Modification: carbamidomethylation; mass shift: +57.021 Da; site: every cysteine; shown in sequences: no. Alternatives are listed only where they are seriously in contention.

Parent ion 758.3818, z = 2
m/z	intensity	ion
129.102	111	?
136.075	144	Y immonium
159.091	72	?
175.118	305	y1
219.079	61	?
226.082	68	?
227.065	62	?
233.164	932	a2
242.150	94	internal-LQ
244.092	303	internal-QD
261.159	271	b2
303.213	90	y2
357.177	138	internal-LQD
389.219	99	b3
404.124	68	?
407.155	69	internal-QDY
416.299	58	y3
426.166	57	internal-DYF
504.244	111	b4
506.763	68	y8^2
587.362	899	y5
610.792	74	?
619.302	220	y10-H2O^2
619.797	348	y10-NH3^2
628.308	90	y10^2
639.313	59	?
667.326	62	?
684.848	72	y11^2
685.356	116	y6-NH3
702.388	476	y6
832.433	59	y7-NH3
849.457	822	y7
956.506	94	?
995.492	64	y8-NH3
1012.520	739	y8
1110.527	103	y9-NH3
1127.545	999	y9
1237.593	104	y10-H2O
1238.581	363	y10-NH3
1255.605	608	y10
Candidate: FLQDYFDGNLKR [high]
Modifications: none
Theoretical neutral mass: 1514.7518 Da
Error: -1.8 ppm
Matched intensity: 92%
From protein: Protein disulfide-isomerase A3 (PDIA3, P30101)
Taxon: Homo sapiens

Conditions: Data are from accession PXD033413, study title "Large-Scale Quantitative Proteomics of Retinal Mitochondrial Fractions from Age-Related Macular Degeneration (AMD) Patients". The sample was taken from Homo sapiens. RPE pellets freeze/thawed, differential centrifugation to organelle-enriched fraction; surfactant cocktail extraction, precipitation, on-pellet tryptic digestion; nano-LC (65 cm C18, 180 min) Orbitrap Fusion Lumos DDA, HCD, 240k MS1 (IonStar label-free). The sample: material: retinal pigment epithelium, organelle-enriched fraction; clinical group: early AMD (Minnesota Grading System stage 2). Proteins were subjected to digestion with trypsin. The mass spectrometer was Orbitrap Fusion Lumos.